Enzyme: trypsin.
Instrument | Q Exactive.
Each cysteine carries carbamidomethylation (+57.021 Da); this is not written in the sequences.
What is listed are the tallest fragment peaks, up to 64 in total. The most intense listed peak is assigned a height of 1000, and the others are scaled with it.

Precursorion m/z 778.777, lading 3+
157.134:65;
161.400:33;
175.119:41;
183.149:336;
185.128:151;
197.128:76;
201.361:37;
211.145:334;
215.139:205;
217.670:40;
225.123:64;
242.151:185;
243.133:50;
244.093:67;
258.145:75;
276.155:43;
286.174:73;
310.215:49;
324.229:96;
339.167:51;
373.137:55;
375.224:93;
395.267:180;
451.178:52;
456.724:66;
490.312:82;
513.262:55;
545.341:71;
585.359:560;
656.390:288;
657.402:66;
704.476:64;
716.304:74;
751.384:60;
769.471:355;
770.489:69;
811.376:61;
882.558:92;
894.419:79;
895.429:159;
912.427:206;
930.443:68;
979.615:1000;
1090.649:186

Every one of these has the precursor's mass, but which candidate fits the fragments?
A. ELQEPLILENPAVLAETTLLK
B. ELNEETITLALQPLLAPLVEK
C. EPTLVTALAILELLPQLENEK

Answer: B
The number of matched b and y ions is 1 for A, 11 for B and 1 for C.

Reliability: 99%
Fragment matches:
157.134 LA-CO internal
183.149 PL-CO internal
185.128 LA internal
211.145 PL internal
215.139 a(2)
225.123 b(2)-H2O
242.151 LQ internal
243.133 b(2)
244.093 NE internal
258.145 y(2)-H2O
276.155 y(2)
286.174 TLA internal
324.229 PLL internal
339.167 b(3)-H2O
373.137 NEE internal
375.224 y(3)
395.267 PLLA internal
490.312 y(9)²⁺
545.341 y(10)-H2O²⁺
585.359 y(5)
656.390 y(6)
716.304 b(6)
769.471 y(7)
811.376 b(7)-H2O
882.558 y(8)
912.427 b(8)-H2O
930.443 b(8)
979.615 y(9)
1090.649 y(10)-NH3